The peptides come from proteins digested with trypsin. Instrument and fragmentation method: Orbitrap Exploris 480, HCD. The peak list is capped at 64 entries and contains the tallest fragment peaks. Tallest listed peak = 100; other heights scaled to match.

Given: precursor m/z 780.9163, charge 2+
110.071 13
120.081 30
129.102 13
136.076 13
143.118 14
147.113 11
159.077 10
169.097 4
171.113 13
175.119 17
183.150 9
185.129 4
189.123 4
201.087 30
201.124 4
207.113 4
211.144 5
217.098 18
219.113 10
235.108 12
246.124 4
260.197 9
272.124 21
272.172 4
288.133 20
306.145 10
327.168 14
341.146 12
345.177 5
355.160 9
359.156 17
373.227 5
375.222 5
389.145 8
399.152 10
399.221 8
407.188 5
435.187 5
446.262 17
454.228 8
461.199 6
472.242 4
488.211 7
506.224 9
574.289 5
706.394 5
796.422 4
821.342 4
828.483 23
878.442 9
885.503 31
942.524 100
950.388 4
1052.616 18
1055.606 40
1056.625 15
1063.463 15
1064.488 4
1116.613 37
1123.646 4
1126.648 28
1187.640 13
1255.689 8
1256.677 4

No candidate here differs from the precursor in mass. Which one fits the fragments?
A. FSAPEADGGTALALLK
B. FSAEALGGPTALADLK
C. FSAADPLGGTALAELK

The answer is B, FSAEALGGPTALADLK.

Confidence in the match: 99%
Fragment assignments:
147.113 y1
260.197 y2
375.222 y3
446.262 y4
828.483 y8
885.503 y9
942.524 y10
1055.606 y11
1126.648 y12
1255.689 y13
235.108 b2
306.145 b3
435.187 b4
506.224 b5
129.102 y1-H2O
217.098 b2-H2O
288.133 b3-H2O
488.211 b5-H2O
207.113 a2
143.118 int(LG-CO)
159.077 int(SA)
171.113 int(LG)
185.129 int(AL)
201.087 int(AE)
272.124 int(AEA)
327.168 int(GPTA)
359.156 int(SAEA)
120.081 imm(F)